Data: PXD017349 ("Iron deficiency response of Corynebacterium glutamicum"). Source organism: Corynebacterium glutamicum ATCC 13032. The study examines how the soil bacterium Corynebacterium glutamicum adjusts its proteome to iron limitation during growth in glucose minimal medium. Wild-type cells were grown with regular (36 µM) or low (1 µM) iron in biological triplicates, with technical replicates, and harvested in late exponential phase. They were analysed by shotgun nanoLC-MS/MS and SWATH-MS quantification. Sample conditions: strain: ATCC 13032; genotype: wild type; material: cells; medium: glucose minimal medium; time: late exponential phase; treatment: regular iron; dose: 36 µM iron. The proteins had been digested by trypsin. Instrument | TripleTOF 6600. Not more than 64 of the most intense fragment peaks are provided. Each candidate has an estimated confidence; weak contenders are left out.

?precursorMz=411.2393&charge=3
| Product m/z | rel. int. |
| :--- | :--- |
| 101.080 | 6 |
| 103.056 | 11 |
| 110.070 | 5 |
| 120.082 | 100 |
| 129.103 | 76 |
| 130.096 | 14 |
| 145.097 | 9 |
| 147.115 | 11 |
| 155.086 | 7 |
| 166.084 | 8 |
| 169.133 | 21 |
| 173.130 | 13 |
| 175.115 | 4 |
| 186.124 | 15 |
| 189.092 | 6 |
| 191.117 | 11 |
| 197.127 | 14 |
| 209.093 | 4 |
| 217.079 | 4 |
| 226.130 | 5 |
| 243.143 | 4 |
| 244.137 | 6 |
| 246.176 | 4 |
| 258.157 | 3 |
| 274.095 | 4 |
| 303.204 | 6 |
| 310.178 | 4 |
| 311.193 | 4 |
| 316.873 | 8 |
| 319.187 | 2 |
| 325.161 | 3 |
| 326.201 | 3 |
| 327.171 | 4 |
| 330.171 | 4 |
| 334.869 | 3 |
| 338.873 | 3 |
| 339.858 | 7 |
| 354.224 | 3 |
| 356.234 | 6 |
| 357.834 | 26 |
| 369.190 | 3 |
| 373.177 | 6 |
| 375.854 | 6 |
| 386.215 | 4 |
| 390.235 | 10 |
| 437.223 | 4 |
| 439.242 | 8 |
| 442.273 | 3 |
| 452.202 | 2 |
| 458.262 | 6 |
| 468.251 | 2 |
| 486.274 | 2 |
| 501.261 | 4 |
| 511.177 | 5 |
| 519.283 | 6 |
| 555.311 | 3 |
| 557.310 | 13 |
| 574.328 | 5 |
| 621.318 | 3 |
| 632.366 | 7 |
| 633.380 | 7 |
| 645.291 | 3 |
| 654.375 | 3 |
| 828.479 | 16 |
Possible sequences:
#1 FAGKPVIESGVK (99%)
Molecular formula: C57H94N14O16
Theoretical neutral mass: 1230.6972 Da
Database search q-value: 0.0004
Protein: Phosphotransferase system, fructose-specific IIC component (Cgl1936, Q8NP80)
Position in protein: 173-184
Residues whose order the peaks leave open: F1-K4, P5-V6, G10-V11
Fragment matches:
120.082,imm F
129.103,y(1)-H2O
147.115,y(1)
191.117,a(2)
303.204,y(3)
330.171,internal IES
373.177,internal ESGV
386.215,b(4)-H2O
390.235,y(4)
501.261,y(5)-H2O
519.283,y(5)
632.366,y(6)
828.479,y(8)